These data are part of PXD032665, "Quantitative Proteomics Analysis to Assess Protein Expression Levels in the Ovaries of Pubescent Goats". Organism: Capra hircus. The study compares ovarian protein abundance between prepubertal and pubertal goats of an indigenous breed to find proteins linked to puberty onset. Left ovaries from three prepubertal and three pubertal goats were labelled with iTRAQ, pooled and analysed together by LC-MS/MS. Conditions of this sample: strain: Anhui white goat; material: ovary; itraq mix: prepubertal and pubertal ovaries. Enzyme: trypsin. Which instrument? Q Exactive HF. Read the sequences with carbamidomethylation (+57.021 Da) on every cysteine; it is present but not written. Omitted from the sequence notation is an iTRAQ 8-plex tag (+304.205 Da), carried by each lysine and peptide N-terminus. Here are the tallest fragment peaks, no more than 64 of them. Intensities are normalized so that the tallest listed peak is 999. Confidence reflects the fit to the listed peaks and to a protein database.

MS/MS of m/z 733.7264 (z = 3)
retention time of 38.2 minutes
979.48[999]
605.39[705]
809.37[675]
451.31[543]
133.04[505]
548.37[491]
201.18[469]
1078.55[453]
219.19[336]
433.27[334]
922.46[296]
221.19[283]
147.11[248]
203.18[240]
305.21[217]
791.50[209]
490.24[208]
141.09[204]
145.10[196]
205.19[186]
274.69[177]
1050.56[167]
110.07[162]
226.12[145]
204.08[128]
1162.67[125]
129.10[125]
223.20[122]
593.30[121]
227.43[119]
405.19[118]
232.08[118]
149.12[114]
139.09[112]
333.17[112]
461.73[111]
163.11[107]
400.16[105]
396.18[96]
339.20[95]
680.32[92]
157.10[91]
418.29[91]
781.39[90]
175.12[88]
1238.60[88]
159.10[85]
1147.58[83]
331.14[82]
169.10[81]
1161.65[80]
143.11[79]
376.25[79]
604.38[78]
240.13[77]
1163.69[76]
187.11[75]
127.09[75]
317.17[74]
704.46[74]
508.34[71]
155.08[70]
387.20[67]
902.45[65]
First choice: QCSELGVCAVSVGPK
Match confidence: 0.99
Modifications: only the fixed ones
Monoisotopic mass: 2198.1649 Da
Precursor mass error: -3.4 ppm
Matched intensity: 55%
Residues the ladder does not order: C8-V10
Annotation: y1 at 451.31; y2 at 548.37; y2^2 at 274.69; y3 at 605.39; y4 at 704.46; y5 at 791.50; b1 at 433.27; b2 at 593.30; b3 at 680.32; b4 at 809.37; b5 at 922.46; b6 at 979.48; b7 at 1078.55; int. GP-CO at 127.09; int. GV-CO at 129.10; int. GP at 155.08; int. GV at 157.10; int. VS-H2O at 169.10; int. VS at 187.11; int. CA-CO at 204.08; int. CA at 232.08; int. VCA at 331.14; imm. C(cam) at 133.04; tag ion at 305.21